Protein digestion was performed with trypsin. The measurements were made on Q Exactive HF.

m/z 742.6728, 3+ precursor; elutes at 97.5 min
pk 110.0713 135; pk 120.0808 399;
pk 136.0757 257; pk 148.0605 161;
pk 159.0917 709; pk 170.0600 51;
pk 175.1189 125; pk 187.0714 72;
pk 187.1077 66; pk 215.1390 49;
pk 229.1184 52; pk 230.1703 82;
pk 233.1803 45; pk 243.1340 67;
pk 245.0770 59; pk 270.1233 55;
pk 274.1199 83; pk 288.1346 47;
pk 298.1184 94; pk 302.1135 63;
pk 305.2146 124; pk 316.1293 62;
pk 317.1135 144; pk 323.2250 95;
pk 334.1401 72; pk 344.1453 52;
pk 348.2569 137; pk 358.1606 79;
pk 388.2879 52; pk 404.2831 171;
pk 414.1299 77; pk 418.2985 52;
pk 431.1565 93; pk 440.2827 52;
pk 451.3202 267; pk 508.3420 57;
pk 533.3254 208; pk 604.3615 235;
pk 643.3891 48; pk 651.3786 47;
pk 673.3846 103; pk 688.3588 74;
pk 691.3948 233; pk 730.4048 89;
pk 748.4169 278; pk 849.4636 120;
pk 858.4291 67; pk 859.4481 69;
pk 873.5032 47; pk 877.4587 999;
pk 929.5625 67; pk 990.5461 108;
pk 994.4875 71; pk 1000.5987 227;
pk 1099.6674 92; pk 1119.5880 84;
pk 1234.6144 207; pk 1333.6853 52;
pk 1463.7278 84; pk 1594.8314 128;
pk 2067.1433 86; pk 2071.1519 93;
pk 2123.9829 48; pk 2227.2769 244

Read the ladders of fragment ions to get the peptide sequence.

Precursor m/z 742.6728 at 3+ works out to 2224.997 Da neutral mass.

b ions in order from the N-terminus, measured from a proton (1.007):
b1 404.2831: +403.2758 = V with the terminal +304.21
b2 533.3254: +129.0423 = E
b3 604.3615: +71.0361 = A
b4 691.3948: +87.0333 = S
b5 748.4169: +57.0221 = G
b6 877.4587: +129.0418 = E
b7 990.5461: +113.0874 = L/I
b8 1119.5880: +129.0419 = E
b9 1234.6144: +115.0264 = D
b10 1333.6853: +99.0709 = V
Final b -> MH+ less water: 874.31 = a stretch that the mass alone does not identify

The steps fix (+304.21)-VEASGELEDV(874.31 Da), where a mass stands for residues that they leave open. Mass does not tell L from I, so L stands for either.

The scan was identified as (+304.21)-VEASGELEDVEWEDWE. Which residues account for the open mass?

874.31 = EWEDWE (calculated 874.313)
Total: 2224.997 Da calculated, 2224.997 Da from the precursor.

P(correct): 99%
Fragment annotation: 148.0605 [y1], 159.0917 [immonium W], 187.0714 [GE internal], 215.1390 [EL-CO internal], 229.1184 [VE internal], 243.1340 [EL internal], 245.0770 [ED internal], 274.1199 [DW-CO internal], 302.1135 [DW internal], 305.2146 [intact tag], 316.1293 [y2-H2O], 334.1401 [y2], 344.1453 [EDV internal], 358.1606 [LED internal], 404.2831 [b1], 431.1565 [y3-H2O], 533.3254 [b2], 604.3615 [b3], 673.3846 [b4-H2O], 691.3948 [b4], 730.4048 [b5-H2O], 748.4169 [b5], 849.4636 [a6], 859.4481 [b6-H2O], 877.4587 [b6], 990.5461 [b7], 1119.5880 [b8], 1234.6144 [b9], 1333.6853 [b10]